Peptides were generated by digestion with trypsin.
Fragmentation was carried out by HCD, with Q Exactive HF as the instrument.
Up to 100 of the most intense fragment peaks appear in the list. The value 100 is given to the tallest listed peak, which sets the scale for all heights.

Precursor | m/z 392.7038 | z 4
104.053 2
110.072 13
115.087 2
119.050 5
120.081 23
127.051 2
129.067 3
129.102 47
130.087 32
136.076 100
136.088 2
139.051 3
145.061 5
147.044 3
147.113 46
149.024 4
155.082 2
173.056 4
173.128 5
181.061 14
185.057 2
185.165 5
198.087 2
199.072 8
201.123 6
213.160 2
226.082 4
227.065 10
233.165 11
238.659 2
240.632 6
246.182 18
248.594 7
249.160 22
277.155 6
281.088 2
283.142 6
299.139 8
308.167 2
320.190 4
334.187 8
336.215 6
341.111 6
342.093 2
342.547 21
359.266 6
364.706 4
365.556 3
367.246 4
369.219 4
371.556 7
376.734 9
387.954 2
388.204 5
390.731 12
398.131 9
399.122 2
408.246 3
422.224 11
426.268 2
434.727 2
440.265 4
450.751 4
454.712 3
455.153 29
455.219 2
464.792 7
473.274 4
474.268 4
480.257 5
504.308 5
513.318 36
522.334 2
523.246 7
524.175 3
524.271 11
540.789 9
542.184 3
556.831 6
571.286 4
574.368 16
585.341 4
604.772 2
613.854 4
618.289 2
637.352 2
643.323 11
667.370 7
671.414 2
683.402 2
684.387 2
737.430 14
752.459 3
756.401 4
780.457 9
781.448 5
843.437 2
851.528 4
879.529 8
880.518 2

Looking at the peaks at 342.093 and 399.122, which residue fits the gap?
The interval measures 57.029 and matches glycine (G), residue mass 57.021.

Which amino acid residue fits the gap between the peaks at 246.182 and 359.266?
Taking the difference yields 113.084, in agreement with leucine or isoleucine (L/I), residue mass 113.084.

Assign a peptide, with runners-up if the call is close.
[-17.0265]-QDDGGSPIRHYLVK [almost certain, 99%]

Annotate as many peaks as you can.
136.076 immonium Y, 129.102 y1-H2O, 147.113 y1, 513.318 y8²⁺, 130.087 y1-NH3, 249.160 internal-YL-CO, 342.547 y8³⁺, 246.182 y2, 110.072 immonium H, 227.065 b2, 780.457 internal-PIRHYL, 199.072 a2, 371.556 y9³⁺, 667.370 internal-PIRHY, 464.792 y7²⁺, 556.831 y9²⁺, 359.266 y3, 277.155 internal-YL, 504.308 internal-PIRH, 388.204 parent-H2O⁴⁺, 145.061 internal-GS, 185.165 internal-LV-CO, 613.854 y11²⁺, 585.341 y10²⁺, 173.056 internal-DG, 367.246 internal-PIR, 408.246 y6²⁺, 522.334 y4, 213.160 internal-LV, 127.051 internal-GS-H2O, 399.122 b4, 342.093 b3